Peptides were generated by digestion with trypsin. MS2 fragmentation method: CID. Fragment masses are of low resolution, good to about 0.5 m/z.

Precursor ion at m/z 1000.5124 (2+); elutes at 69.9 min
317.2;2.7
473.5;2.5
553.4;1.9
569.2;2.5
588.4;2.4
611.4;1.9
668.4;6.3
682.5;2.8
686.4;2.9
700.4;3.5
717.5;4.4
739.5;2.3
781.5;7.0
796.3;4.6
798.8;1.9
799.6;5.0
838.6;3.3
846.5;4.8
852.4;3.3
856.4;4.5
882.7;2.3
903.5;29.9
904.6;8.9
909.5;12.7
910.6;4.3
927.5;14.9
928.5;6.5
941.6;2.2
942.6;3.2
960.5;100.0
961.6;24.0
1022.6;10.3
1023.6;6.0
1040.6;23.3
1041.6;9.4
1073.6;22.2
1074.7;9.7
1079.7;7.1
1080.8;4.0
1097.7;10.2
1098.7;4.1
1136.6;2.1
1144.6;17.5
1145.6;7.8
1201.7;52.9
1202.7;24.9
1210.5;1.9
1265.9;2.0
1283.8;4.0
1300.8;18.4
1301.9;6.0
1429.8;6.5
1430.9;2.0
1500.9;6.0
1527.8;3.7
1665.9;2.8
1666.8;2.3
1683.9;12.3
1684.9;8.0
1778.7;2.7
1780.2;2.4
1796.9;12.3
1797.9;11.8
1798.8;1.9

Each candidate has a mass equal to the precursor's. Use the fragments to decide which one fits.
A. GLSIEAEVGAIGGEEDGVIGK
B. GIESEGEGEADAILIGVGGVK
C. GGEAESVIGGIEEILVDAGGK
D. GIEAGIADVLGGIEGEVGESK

A - GLSIEAEVGAIGGEEDGVIGK. b and y ion matches: 23 for A, 3 for B, 1 for C and 0 for D.

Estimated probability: 99%
Fragment assignments:
y3 317.2
y5 473.5
b6-H2O 553.4
y6 588.4
b7-H2O 682.5
y7 717.5
b8-H2O 781.5
b8 799.6
b9-H2O 838.6
y8 846.5
b9 856.4
y9 903.5
y9+i 904.6
b10-H2O 909.5
b10-H2O+i 910.6
b10 927.5
b10+i 928.5
y10-H2O 942.6
y10 960.5
y10+i 961.6
b11-H2O 1022.6
b11 1040.6
b11+i 1041.6
y11 1073.6
y11+i 1074.7
b12-H2O 1079.7
b12-H2O+i 1080.8
b12 1097.7
b12+i 1098.7
b13-H2O 1136.6
y12 1144.6
y12+i 1145.6
y13 1201.7
y13+i 1202.7
y14 1300.8
y14+i 1301.9
y15 1429.8
y15+i 1430.9
y16 1500.9
b16 1527.8
b18-H2O 1665.9
b18-H2O+i 1666.8
b18 1683.9
b18+i 1684.9
b19 1796.9
b19+i 1797.9